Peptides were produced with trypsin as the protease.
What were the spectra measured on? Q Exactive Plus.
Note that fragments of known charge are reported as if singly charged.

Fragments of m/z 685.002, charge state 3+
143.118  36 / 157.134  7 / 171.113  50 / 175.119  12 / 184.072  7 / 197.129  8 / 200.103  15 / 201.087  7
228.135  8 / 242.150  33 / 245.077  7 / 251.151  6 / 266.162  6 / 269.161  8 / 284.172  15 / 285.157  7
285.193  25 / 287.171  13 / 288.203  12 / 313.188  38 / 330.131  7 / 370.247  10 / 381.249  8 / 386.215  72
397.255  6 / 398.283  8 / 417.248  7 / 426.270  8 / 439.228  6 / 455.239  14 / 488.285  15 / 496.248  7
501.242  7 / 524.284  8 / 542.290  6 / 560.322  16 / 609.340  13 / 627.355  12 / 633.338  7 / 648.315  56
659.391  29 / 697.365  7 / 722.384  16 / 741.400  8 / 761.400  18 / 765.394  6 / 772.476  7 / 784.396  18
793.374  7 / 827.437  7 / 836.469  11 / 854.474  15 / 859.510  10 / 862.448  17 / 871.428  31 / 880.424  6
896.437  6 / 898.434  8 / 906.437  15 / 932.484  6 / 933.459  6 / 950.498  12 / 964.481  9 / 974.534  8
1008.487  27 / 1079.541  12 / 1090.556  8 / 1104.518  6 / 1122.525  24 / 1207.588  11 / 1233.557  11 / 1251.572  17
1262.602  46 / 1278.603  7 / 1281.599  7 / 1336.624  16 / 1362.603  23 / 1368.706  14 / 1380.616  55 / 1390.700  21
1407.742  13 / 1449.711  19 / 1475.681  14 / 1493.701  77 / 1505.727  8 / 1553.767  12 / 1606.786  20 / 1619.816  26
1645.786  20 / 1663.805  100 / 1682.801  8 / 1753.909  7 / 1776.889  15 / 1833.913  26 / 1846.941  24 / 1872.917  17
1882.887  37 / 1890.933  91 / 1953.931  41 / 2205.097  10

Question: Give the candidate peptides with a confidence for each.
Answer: {"VAAEEYKGDIDTLC(cam)AELR": 0.99}

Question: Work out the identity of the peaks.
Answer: a2 at 143.118, b2 at 171.113, y1 at 175.119, b3 at 242.150, y2 at 288.203, AEE internal at 330.131, y3 at 417.248, y4 at 488.285, y5 at 648.315, y6 at 761.400, y7 at 862.448, y15^2 at 906.437, y9 at 1090.556, y11 at 1262.602, y12 at 1390.700, y13 at 1553.767, y14 at 1682.801, y16 at 1882.887, y17 at 1953.931

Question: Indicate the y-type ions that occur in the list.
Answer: y1, y2, y3, y4, y5, y6, y7, y9, y11, y12, y13, y14, y15, y16 and y17.